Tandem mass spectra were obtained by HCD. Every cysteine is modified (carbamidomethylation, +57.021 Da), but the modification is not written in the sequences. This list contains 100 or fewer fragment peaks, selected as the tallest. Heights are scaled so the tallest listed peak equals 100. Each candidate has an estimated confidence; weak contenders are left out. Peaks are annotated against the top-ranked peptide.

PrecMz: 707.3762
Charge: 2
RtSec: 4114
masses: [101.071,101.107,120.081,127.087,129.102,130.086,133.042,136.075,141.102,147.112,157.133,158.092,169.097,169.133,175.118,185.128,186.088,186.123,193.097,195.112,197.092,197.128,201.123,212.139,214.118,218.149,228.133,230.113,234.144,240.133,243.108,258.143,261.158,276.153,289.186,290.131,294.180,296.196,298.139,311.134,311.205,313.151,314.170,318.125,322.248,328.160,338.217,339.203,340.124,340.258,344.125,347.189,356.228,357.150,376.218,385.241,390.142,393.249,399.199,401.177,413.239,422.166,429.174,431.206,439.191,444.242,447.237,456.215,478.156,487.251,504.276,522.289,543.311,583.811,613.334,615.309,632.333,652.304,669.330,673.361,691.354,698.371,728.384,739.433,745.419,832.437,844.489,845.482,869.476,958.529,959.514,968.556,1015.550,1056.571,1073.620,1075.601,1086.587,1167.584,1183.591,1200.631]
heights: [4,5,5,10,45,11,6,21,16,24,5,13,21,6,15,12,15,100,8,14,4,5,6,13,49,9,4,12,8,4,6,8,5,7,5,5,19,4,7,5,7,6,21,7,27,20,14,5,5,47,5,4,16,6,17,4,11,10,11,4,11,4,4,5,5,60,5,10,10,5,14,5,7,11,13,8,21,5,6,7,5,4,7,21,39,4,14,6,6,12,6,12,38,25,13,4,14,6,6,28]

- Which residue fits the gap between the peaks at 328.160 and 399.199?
  Gap 71.039: alanine (A), residue mass 71.037.

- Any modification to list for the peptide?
  Modifications to report: none.

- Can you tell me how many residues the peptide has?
  14 residues in total.

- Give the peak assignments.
  - y1, 147.11
- y2, 218.15
- y3, 289.19
- y4, 376.22
- y5, 504.28
- y6, 632.33
- y7, 745.42
- y8, 844.49
- y9, 958.53
- y10, 1015.55
- y11, 1086.59
- y12, 1200.63
- b2, 214.12
- b3, 328.16
- b4, 399.20
- b5, 456.22
- b7, 669.33
- y1-H2O, 129.10
- y1-NH3, 130.09
- y2-NH3, 201.12
- y5-NH3, 487.25
- y6-NH3, 615.31
- b2-NH3, 197.09
- b3-NH3, 311.13
- b5-NH3, 439.19
- b7-NH3, 652.30
- a2, 186.12
- precursor-H2O++, 698.37
- int. SAA, 230.11
- int. NAG, 243.11
- int. NAGN, 357.15
- Q immonium, 101.07
- K immonium, 101.11

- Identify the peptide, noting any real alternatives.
  NVNAGNVIQQSAAK
Confidence in the match: very strong, 99%
Alternative assignments: none close
Likely also present: KVQPGYPVVPAEK, 2+, precursor 706.40. Ions: y2 276.15, y3 347.19, b3 356.23, y4 444.24, y5 543.31, b6 673.36, y7 739.43, y9 959.51, b9 968.56, y10 1056.57